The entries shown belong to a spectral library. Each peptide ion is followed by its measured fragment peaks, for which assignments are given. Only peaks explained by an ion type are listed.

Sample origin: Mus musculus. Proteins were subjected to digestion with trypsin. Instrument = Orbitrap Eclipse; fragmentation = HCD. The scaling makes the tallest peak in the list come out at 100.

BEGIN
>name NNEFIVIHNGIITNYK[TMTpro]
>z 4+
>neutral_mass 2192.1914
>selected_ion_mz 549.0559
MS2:
110.072;6 (immonium H)
120.081;6 (immonium F)
136.076;46 (immonium Y)
212.067;12 (b2-NH3)
216.099;5 (internal-TN)
229.094;19 (b2)
252.110;4 (internal-HN)
305.215;14 (cleaved tag)
307.696;3 (y2++)
309.131;4 (internal-HNG)
341.110;9 (b3-NH3)
350.219;3 (internal-VIH)
358.136;18 (b3)
422.215;10 (internal-IHNG)
451.321;100 (y1)
488.179;6 (b4-NH3)
505.205;7 (b4)
561.274;3 (b10-NH3++)
569.787;3 (b10++)
601.263;3 (b5-NH3)
614.385;26 (y2)
711.401;22 (y3-NH3)
728.428;8 (y3)
812.449;14 (y4-NH3)
1121.539;5 (b10-NH3)
1138.565;11 (b10)
1251.650;5 (b11)
END
Chance of being right: 99%

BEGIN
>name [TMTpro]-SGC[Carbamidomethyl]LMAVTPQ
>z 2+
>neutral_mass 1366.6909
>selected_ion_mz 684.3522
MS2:
147.077;36 (y1)
227.103;11 (y2-NH3)
244.129;100 (y2)
345.176;11 (y3)
392.247;12 (b1)
609.299;19 (b3)
722.383;87 (b4)
853.424;73 (b5)
924.459;47 (b6)
END
Chance of being right: 99%